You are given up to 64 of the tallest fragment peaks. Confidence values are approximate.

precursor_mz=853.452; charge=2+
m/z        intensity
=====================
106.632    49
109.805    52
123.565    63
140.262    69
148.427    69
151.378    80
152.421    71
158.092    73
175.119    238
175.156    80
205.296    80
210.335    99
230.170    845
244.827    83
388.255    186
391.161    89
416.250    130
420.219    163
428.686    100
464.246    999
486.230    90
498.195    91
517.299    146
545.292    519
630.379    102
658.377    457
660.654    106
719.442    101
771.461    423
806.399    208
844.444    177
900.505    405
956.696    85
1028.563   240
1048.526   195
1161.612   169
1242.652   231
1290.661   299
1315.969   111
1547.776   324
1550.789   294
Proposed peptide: [+229.1629]-WELLQ[+0.9840]QVDTSTR, confident, 99%
Mods: a TMT 6/10/11-plex tag on the N-terminus and deamidation on Q5
Calculated monoisotopic mass: 1704.8886 Da
Share of listed intensity explained: 72%
Precursor neutral mass: 1704.889 Da
Assigned peaks: [(175.119, "y1"), (464.246, "y4"), (806.399, "y7"), (1048.526, "y9"), (1161.612, "y10"), (1290.661, "y11"), (416.250, "b1"), (545.292, "b2"), (658.377, "b3"), (771.461, "b4"), (900.505, "b5"), (1028.563, "b6"), (1242.652, "b8"), (158.092, "y1-NH3"), (388.255, "a1"), (517.299, "a2"), (630.379, "a3"), (844.444, "p-H2O(2+)"), (230.170, "tag ion")]

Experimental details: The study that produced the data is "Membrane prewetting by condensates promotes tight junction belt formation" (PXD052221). Source organism: Canis lupus familiaris. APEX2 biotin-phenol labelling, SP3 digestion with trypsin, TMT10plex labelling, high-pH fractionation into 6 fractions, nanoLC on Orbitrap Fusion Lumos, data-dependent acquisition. Sample conditions: strain: MDCK-II. The sample was digested using trypsin. Spectra were acquired on Orbitrap Fusion Lumos.